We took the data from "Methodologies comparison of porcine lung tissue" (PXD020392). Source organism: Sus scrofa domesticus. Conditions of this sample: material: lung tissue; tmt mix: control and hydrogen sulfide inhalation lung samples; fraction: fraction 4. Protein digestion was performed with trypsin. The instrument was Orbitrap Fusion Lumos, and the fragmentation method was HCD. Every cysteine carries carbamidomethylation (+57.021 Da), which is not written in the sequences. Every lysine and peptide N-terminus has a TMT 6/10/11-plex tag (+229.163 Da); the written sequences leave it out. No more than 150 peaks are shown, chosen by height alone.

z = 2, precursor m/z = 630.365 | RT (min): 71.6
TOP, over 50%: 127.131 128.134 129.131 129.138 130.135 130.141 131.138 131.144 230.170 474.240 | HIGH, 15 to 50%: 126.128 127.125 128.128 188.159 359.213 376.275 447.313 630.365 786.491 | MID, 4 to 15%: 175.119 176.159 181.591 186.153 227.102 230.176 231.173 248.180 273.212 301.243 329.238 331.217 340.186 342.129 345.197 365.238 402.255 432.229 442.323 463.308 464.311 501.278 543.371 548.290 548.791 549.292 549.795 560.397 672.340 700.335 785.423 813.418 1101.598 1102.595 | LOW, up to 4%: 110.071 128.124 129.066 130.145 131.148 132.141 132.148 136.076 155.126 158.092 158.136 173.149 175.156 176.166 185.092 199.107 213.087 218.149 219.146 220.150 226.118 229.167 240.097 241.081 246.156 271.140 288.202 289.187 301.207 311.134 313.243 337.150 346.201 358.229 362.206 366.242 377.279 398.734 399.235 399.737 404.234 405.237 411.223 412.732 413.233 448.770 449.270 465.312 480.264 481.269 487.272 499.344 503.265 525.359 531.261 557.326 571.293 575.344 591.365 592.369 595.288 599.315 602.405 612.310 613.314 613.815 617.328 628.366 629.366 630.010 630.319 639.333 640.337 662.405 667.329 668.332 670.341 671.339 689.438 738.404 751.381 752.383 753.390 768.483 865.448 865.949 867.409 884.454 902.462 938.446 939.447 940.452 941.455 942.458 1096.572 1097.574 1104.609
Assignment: EDPELAK
ID confidence: 0.99
Molecular formula: C50[13C]8H96N10[15N]2O18; Calculated mass: 1258.7175 Da; Share of listed intensity explained: 74%; Cleavages seen: 6 of 6; Protein match: E3 ubiquitin-protein ligase (TRIP12, A0A0B8RZ14); Protein's organism: Sus scrofa; Residues the ladder does not order: none
Fragment annotation: [(376.28, "y1"), (447.31, "y2"), (560.40, "y3"), (689.44, "y4"), (786.49, "y5"), (359.21, "b1"), (474.24, "b2"), (571.29, "b3"), (700.34, "b4"), (813.42, "b5"), (884.45, "b6"), (543.37, "y3-NH3"), (768.48, "y5-H2O"), (331.22, "a1"), (672.34, "a4"), (785.42, "a5"), (630.37, "precursor^2+"), (340.19, "int(PEL)"), (342.13, "int(DPE)"), (411.22, "int(PELA)"), (230.17, "tag ion"), (126.13, "reporter ion"), (127.13, "reporter ion"), (127.13, "reporter ion"), (128.12, "reporter ion"), (128.13, "reporter ion"), (128.13, "reporter ion"), (129.13, "reporter ion"), (129.14, "reporter ion"), (130.14, "reporter ion"), (130.14, "reporter ion"), (130.15, "reporter ion"), (131.14, "reporter ion"), (131.14, "reporter ion"), (131.15, "reporter ion"), (132.14, "reporter ion M+1"), (132.15, "reporter ion M+1"), (231.17, "tag ion M+1"), (377.28, "y1 M+1")]